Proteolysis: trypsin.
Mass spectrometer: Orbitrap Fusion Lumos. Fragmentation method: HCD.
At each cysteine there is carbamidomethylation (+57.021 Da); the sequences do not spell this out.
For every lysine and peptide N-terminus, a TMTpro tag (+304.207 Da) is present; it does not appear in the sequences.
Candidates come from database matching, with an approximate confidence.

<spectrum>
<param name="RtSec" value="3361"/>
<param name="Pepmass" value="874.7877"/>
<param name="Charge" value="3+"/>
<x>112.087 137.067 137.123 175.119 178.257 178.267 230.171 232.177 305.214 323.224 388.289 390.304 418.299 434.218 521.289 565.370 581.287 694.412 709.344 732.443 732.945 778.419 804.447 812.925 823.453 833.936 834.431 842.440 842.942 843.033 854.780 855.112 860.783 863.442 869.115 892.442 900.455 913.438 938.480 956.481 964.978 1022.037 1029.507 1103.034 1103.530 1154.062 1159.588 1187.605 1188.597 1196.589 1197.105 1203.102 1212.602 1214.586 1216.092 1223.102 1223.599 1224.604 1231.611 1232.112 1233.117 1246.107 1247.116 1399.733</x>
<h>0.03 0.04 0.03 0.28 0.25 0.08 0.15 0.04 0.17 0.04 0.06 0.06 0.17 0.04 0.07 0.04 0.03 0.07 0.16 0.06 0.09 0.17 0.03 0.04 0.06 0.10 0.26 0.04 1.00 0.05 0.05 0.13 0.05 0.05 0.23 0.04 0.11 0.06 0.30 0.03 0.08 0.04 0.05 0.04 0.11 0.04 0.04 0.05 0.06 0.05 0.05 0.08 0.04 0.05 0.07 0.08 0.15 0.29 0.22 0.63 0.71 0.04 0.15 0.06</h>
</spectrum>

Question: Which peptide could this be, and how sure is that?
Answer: LFEEDEREKEQFCVR 99%

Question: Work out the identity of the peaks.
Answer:
112.087	imm(R-NH3)
175.119	y1
305.214	tag ion
390.304	a1
418.299	b1
434.218	y3
565.370	b2
581.287	y4
694.412	b3
709.344	y5
778.419	y9++
823.453	b4
833.936	y10-H2O++
834.431	y10-NH3++
842.942	y10++
869.115	prec-NH3+++
900.455	y11++
938.480	b5
964.978	y12++
1029.507	y13++
1103.034	y14++
1399.733	y8

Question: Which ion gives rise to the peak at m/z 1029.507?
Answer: At m/z 1029.507 the ion is y13++, which denotes the last 13 residues (EEDEREKEQFCVR), charge 2+.